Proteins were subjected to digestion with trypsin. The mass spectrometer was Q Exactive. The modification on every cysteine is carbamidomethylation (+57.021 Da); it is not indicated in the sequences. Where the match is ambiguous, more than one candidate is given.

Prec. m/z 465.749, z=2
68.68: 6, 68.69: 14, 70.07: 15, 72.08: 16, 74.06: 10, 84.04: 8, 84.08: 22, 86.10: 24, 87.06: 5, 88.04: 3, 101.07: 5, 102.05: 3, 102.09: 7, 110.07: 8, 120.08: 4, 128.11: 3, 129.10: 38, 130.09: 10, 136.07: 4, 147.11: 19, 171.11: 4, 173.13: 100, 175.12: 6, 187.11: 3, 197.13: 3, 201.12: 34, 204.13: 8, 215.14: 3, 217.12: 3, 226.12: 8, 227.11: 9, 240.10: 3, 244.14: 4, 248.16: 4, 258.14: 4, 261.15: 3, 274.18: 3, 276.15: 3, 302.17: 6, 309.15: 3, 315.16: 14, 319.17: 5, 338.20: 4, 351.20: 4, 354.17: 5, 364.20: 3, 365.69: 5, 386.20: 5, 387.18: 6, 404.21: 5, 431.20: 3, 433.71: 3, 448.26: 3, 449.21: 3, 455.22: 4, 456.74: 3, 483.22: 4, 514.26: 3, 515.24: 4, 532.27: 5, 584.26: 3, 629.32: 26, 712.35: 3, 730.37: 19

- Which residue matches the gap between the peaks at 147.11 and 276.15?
  The gap equals 129.04 and corresponds to glutamate (E), which has a residue mass of 129.04.

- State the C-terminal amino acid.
  K, lysine.

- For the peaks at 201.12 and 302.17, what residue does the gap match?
  The spacing of 101.05 matches threonine (T), whose residue mass is 101.05.

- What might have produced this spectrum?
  {"SITPQQEK": "99%"}

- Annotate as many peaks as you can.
  a2 (173.13), y1-H2O (129.10), b2 (201.12), y5 (629.32), immonium L/I (86.10), immonium K-NH3 (84.08), y1 (147.11), y6 (730.37), immonium P (70.07), y5²⁺ (315.16), immonium T (74.06), y1-NH3 (130.09), immonium E-H2O (84.04), int(PQ) (226.12), y3-NH3 (387.18), b3 (302.17), y4 (532.27), y3-H2O (386.20), immonium Q (101.07), int(PQQ) (354.17), y3 (404.21), y6²⁺ (365.69), y4-NH3 (515.24), int(PQQE) (483.22), int(TPQQ) (455.22), y2-H2O (258.14), y6-H2O (712.35), prec-H2O²⁺ (456.74), y4-H2O (514.26), y2 (276.15), int(IT) (215.14), immonium E (102.05), int(IT-H2O) (197.13)

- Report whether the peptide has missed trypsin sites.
  Zero missed sites.